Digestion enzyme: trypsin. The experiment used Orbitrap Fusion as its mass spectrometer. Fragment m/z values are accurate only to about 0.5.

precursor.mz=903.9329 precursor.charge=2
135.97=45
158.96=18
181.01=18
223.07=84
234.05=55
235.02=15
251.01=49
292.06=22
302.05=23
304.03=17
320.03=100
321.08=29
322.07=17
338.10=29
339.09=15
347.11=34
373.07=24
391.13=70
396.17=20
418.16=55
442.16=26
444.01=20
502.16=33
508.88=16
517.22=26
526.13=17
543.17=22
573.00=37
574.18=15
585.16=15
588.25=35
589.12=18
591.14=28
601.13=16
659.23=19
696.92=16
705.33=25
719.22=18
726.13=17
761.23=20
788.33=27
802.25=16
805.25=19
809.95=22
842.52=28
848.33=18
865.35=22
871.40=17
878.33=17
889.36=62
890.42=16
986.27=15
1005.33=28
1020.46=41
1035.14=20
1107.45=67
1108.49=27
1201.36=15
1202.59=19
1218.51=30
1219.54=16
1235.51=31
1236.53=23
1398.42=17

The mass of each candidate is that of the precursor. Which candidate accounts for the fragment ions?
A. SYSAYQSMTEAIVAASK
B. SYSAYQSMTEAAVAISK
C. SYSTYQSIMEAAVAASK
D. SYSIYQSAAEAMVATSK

Which one? B, SYSAYQSMTEAAVAISK. Totals of matched b and y ions: 12 for A, 15 for B, 3 for C and 3 for D.

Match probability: 99%
Labelled peaks: Y immonium at 135.97, a2 at 223.07, y2 at 234.05, b2 at 251.01, b3-18 at 320.03, b3 at 338.10, y3 at 347.11, b4-18 at 391.13, y4 at 418.16, y5 at 517.22, y6 at 588.25, y7 at 659.23, y8 at 788.33, y9-18 at 871.40, y9 at 889.36, y9 isotope at 890.42, y10 at 1020.46, y11 at 1107.45, y11 isotope at 1108.49, b11-18 at 1201.36, y12-17 at 1218.51, y12-17 isotope at 1219.54, y12 at 1235.51, y12 isotope at 1236.53